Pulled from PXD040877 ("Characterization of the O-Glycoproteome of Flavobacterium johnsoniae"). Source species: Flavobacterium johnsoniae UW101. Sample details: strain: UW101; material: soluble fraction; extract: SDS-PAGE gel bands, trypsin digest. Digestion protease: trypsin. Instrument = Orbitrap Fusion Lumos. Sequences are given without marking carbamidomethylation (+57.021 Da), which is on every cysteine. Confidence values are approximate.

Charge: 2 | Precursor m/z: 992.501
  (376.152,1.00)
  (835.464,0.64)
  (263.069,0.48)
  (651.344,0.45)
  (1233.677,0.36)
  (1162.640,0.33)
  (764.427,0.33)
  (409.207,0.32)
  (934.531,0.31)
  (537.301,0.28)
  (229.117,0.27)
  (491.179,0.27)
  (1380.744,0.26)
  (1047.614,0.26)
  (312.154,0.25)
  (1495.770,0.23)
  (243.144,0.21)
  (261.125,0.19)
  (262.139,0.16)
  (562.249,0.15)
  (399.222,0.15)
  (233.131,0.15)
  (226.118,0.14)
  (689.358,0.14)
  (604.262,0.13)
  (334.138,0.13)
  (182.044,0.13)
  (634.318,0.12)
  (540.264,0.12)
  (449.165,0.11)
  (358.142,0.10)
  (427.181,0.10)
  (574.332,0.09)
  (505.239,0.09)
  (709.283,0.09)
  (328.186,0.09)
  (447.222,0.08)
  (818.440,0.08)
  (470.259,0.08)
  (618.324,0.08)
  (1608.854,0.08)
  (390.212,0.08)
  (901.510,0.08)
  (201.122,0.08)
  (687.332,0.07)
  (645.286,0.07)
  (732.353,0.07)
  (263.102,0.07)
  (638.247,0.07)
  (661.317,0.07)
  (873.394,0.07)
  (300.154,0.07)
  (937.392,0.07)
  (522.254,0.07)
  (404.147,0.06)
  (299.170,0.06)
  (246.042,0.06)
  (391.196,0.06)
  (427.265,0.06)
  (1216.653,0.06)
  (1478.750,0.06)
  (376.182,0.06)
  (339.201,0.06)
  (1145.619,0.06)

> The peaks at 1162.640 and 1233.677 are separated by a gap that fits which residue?
The two peaks differ by 71.037; this matches alanine (A), residue mass 71.037.

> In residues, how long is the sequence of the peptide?
17 residues in total.

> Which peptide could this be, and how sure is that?
IDM(ox)LDFADLVALNKFDK (almost certain)

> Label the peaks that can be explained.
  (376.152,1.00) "b3"
  (835.464,0.64) "y7"
  (263.069,0.48) "int DM(ox)"
  (651.344,0.45) "y5"
  (1233.677,0.36) "y11"
  (1162.640,0.33) "y10"
  (764.427,0.33) "y6"
  (409.207,0.32) "y3"
  (934.531,0.31) "y8"
  (537.301,0.28) "y4"
  (229.117,0.27) "b2"
  (491.179,0.27) "int DM(ox)LD"
  (1380.744,0.26) "y12"
  (1047.614,0.26) "y9"
  (312.154,0.25) "b3-64"
  (1495.770,0.23) "y13"
  (243.144,0.21) "int NK"
  (261.125,0.19) "int M(ox)L"
  (262.139,0.16) "y2"
  (562.249,0.15) "?"
  (399.222,0.15) "int ADLV"
  (233.131,0.15) "int M(ox)L-28"
  (226.118,0.14) "?"
  (689.358,0.14) "?"
  (604.262,0.13) "b5"
  (334.138,0.13) "int DFA"
  (182.044,0.13) "?"
  (634.318,0.12) "y5-17"
  (540.264,0.12) "b5-64"
  (449.165,0.11) "int DFAD"
  (358.142,0.10) "b3-18"
  (427.181,0.10) "?"
  (574.332,0.09) "?"
  (505.239,0.09) "int NKFD"
  (709.283,0.09) "?"
  (328.186,0.09) "int DLV"
  (447.222,0.08) "int LDFA"
  (818.440,0.08) "y7-17"
  (470.259,0.08) "?"
  (618.324,0.08) "?"
  (1608.854,0.08) "y14"
  (390.212,0.08) "int NKF"
  (901.510,0.08) "?"
  (201.122,0.08) "a2"
  (687.332,0.07) "b6-64"
  (645.286,0.07) "?"
  (732.353,0.07) "?"
  (263.102,0.07) "int DF"
  (638.247,0.07) "?"
  (661.317,0.07) "?"
  (873.394,0.07) "b8-64"
  (300.154,0.07) "int ADL"
  (937.392,0.07) "b8"
  (522.254,0.07) "?"
  (404.147,0.06) "?"
  (299.170,0.06) "int ALN"
  (246.042,0.06) "?"
  (391.196,0.06) "y3-18"
  (427.265,0.06) "int ALNK"
  (1216.653,0.06) "y11-17"
  (1478.750,0.06) "y13-17"
  (376.182,0.06) "int LDF"
  (339.201,0.06) "?"
  (1145.619,0.06) "y10-17"

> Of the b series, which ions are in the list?
b2, b3, b5 and b8.